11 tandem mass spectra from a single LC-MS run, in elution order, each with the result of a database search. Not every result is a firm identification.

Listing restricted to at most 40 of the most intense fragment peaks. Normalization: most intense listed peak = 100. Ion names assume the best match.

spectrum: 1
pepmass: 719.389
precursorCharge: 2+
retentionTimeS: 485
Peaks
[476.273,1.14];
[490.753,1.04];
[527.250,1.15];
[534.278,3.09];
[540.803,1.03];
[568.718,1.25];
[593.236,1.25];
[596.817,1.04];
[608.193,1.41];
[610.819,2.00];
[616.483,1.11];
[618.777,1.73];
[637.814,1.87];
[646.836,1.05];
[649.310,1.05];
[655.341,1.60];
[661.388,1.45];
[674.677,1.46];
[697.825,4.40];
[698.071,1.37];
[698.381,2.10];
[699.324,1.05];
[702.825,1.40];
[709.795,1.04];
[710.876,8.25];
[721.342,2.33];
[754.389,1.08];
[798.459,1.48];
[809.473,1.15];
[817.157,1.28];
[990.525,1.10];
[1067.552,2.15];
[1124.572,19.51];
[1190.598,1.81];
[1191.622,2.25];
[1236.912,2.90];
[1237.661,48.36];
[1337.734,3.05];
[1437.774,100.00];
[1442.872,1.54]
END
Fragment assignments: {"476.273": "y(4)", "661.388": "y(5)", "798.459": "y(6)", "1067.552": "y(9)", "534.278": "y(9)++", "1124.572": "y(10)", "1237.661": "y(11)", "610.819": "y(11)-NH3++", "637.814": "b(12)-NH3++", "710.876": "prec-NH3++", "1437.774": "prec"}
Best candidate: TVIGPDGHK[Carbamidomethyl]EVTK - favoured, 65%

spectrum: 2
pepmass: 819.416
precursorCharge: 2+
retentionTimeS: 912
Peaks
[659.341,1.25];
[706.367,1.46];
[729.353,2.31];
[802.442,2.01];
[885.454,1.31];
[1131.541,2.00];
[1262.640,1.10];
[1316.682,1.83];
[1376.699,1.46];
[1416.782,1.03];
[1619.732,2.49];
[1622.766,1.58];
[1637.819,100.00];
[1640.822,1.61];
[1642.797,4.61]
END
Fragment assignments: {"729.353": "b(6)", "885.454": "b(8)", "1262.640": "b(11)", "1376.699": "b(12)", "1131.541": "b(10)-H2O", "1637.819": "prec"}
Best candidate: [Carbamidomethyl]-LRTEGDGVYTLNDK - outside chance, 20%; alternatively LRTE[Carbamidomethyl]GDGVYTLNDK - outside chance, 5%; alternatively LRTEGD[Carbamidomethyl]GVYTLNDK - outside chance, 5%
The fragments leave the site open.

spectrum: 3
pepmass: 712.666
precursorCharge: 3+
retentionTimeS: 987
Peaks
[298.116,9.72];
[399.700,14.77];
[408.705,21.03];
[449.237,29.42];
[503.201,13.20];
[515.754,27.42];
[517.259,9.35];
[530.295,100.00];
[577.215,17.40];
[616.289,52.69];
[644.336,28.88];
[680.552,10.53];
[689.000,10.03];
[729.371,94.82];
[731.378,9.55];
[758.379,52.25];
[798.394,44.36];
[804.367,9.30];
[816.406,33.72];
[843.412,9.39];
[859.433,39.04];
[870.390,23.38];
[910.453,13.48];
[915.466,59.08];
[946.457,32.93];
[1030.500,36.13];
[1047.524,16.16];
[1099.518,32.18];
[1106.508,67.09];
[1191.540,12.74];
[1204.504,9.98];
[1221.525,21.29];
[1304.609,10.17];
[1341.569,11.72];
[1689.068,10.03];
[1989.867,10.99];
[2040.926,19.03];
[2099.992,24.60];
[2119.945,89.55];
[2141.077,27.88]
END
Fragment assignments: {"530.295": "y(5)", "644.336": "y(6)", "758.379": "y(7)", "859.433": "y(8)", "946.457": "y(9)", "1106.508": "y(10)", "1221.525": "y(11)", "503.201": "b(3)", "616.289": "b(4)", "729.371": "b(5)", "816.406": "b(6)", "408.705": "b(6)++", "915.466": "b(7)", "1030.500": "b(8)", "515.754": "b(8)++", "1989.867": "b(17)", "1204.504": "y(11)-NH3", "798.394": "b(6)-H2O", "399.700": "b(6)-H2O++", "449.237": "b(7)-H2O++"}
Best candidate: [Carbamidomethyl]-C[Carbamidomethyl]REILSVDC[Carbamidomethyl]STNNPSQAK - favoured, 70%; alternatively C[Carbamidomethyl]RE[Carbamidomethyl]ILSVDC[Carbamidomethyl]STNNPSQAK - outside chance, 5%
The fragments leave the site open.

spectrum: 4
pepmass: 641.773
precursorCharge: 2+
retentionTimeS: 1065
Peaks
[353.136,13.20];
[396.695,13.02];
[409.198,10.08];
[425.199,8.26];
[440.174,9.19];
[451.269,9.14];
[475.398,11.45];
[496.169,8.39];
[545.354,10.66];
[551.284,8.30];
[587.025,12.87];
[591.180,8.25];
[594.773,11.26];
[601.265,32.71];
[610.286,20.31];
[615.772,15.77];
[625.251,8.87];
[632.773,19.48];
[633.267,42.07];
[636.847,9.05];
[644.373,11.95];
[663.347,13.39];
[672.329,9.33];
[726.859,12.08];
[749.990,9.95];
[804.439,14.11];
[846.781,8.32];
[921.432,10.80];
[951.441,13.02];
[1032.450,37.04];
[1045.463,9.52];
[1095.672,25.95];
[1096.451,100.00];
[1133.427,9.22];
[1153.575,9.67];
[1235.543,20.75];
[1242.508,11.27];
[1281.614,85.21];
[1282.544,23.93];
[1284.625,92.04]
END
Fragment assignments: -
Best candidate: unassigned

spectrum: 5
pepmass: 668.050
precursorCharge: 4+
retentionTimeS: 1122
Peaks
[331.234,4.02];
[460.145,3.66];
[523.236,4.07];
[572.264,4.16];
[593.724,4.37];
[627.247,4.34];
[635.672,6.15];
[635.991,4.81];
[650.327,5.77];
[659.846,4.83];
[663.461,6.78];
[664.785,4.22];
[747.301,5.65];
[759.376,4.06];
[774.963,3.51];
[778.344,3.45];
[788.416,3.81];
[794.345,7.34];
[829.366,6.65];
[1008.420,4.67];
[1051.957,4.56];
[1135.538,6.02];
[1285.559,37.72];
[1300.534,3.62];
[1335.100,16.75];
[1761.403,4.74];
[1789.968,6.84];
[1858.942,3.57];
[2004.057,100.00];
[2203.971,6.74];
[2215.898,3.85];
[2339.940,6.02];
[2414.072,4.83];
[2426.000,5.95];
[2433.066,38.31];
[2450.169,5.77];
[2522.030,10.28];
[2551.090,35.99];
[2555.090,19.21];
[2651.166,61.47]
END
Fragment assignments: -
Best candidate: not identified

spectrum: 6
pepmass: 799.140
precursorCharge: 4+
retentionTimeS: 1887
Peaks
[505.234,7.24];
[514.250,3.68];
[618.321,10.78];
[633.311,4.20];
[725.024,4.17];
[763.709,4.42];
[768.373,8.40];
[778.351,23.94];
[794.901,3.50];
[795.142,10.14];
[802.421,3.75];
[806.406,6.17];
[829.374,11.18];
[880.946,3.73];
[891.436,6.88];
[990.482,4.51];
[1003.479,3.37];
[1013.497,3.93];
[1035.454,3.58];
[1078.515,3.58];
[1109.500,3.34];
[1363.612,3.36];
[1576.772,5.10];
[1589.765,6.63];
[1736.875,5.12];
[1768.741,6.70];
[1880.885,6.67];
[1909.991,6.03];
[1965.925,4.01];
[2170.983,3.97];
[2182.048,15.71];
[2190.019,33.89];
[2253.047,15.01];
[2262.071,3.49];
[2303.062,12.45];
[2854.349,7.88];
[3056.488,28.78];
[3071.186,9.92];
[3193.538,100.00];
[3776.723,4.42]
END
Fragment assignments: {"505.234": "y(4)", "618.321": "y(5)", "778.351": "y(6)", "891.436": "y(7)", "990.482": "y(24)+++", "3056.488": "y(25)", "829.374": "b(7)", "1013.497": "b(9)", "633.311": "b(16)+++", "2190.019": "b(18)", "768.373": "b(19)+++", "1880.885": "b(16)-NH3", "3193.538": "prec"}
Best candidate: HSTIFENLANK[Carbamidomethyl]ADRDQYELLC[Carbamidomethyl]LDNTR - outside chance, 15%; alternatively HSTIFENLANKAD[Carbamidomethyl]RDQYELLC[Carbamidomethyl]LDNTR - outside chance, 10%; alternatively HSTIFENLANKADRD[Carbamidomethyl]QYELLC[Carbamidomethyl]LDNTR - outside chance, 10%; alternatively HSTIFENLANKADRDQYE[Carbamidomethyl]LLC[Carbamidomethyl]LDNTR - outside chance, 5%
The fragments leave the site open.

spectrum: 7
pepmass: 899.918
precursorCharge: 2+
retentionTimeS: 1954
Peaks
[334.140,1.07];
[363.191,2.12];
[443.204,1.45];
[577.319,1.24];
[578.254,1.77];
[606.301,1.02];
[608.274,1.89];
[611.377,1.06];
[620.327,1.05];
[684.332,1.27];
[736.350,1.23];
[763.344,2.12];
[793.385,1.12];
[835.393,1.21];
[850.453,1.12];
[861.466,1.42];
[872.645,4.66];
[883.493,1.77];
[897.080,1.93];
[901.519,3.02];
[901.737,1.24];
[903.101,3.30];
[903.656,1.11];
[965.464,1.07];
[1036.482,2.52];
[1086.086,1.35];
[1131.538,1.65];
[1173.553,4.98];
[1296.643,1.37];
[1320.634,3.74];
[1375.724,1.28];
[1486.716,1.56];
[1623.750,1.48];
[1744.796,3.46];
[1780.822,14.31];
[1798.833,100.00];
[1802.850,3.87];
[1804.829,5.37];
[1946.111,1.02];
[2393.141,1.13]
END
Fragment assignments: {"363.191": "y(3)", "577.319": "y(5)", "965.464": "y(8)", "1036.482": "y(9)", "1173.553": "y(10)", "1320.634": "y(11)", "835.393": "y(14)++", "763.344": "b(6)", "608.274": "b(5)-H2O", "1798.833": "prec"}
Best candidate: ETFTFHADIC[Carbamidomethyl]TLSEK - probable, 90%

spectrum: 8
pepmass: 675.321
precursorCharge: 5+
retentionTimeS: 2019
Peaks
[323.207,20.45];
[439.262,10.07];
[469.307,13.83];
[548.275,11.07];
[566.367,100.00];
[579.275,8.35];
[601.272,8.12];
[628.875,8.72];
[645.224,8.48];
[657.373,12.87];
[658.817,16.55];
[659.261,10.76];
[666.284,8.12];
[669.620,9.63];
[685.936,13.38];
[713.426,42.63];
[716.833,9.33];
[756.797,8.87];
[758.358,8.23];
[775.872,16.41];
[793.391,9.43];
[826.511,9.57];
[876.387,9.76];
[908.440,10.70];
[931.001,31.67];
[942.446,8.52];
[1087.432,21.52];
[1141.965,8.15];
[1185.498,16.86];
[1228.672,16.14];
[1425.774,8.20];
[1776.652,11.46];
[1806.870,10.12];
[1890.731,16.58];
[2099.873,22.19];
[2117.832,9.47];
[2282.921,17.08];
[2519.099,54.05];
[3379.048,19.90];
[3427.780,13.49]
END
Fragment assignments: {"469.307": "y(4)", "566.367": "y(5)", "713.426": "y(6)", "826.511": "y(7)", "628.875": "y(11)++", "657.373": "y(12)++", "931.001": "y(17)++", "1087.432": "b(9)", "756.797": "b(13)++", "1776.652": "b(15)", "2282.921": "b(21)-H2O", "1141.965": "b(21)-H2O++", "323.207": "internal-PPK"}
Best candidate: SC[Carbamidomethyl]DKTHTC[Carbamidomethyl]PPC[Carbamidomethyl]PAPELLGGPSVFLFPPKPK with a calcium ion in place of two protons (+37.947 Da); the site is not settled - uncertain, 40%

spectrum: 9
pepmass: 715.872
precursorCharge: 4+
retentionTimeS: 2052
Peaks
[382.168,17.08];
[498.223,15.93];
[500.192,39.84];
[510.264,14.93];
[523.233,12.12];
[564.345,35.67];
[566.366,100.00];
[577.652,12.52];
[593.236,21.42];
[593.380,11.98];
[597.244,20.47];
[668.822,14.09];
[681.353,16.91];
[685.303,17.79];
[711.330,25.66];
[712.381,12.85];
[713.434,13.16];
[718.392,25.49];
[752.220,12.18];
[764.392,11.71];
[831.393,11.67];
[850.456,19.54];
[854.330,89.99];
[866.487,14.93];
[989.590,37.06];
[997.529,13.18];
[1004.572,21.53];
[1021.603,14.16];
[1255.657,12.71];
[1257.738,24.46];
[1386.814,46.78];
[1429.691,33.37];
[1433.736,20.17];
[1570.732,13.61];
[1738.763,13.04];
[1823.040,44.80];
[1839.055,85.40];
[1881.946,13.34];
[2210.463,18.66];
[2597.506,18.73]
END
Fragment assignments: -
Best candidate: unassigned

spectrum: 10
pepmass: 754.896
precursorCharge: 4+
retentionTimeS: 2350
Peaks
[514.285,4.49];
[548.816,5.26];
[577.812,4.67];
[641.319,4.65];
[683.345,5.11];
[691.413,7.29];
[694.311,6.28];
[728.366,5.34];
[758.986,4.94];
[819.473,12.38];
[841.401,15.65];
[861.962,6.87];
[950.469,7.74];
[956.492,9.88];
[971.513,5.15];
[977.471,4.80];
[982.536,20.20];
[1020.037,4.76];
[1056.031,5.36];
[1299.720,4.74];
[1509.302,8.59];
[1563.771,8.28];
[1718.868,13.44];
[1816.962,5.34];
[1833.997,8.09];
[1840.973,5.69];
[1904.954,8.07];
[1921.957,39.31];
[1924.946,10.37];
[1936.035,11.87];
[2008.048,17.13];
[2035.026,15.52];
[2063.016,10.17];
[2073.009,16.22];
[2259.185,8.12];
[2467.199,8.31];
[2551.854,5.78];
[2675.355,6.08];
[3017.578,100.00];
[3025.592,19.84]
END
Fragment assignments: {"691.413": "y(5)", "819.473": "y(6)", "982.536": "y(7)", "1299.720": "y(10)", "1833.997": "y(15)", "694.311": "b(6)", "1921.957": "b(17)", "641.319": "b(17)+++", "2035.026": "b(18)", "1816.962": "y(15)-NH3"}
Best candidate: YRTDTGFLQTLGHNLFGIYQK[Carbamidomethyl]YPVK - outside chance, 35%

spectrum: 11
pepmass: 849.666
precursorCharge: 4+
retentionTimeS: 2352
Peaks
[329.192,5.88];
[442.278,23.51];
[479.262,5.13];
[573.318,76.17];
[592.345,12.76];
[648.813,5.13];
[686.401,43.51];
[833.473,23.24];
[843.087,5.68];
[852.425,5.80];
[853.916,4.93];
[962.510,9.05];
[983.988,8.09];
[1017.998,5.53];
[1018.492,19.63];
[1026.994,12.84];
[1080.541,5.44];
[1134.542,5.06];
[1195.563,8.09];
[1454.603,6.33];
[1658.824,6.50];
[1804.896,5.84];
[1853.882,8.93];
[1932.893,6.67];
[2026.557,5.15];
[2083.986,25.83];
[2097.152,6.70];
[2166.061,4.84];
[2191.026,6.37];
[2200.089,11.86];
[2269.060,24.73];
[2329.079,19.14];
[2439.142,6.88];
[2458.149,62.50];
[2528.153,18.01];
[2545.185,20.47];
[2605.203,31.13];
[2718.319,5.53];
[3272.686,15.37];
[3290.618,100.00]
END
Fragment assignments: {"479.262": "b(4)", "592.345": "b(5)", "852.425": "b(7)", "1080.541": "b(9)", "1195.563": "b(10)", "648.813": "b(11)++", "1026.994": "b(18)++", "2200.089": "b(19)", "2329.079": "b(20)", "2458.149": "b(21)", "2605.203": "b(22)", "2718.319": "b(23)", "853.916": "b(15)-H2O++", "1017.998": "b(18)-H2O++", "1018.492": "b(18)-NH3++"}
Best candidate: VIEHIMEDLDTNADKQLSFEEFIM[Carbamidomethyl]LMAR - outside chance, 15%; alternatively VIEHIMEDLDTNADKQLSFEEFIMLM[Carbamidomethyl]AR - outside chance, 10%; alternatively VIEHIMEDLDTNADKQLSFEE[Carbamidomethyl]FIMLMAR - outside chance, 5%; alternatively VIEHIMEDLDTNADKQLSFE[Carbamidomethyl]EFIMLMAR - outside chance, 5%
The fragments leave the site open.

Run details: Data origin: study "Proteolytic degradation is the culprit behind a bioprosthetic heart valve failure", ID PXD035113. The sample was prepared from Homo sapiens. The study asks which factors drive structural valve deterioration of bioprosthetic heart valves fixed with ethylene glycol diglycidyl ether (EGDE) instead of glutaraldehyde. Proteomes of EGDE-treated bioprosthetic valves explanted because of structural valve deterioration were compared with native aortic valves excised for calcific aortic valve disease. The digest was prepared with trypsin. Which instrument? maXis.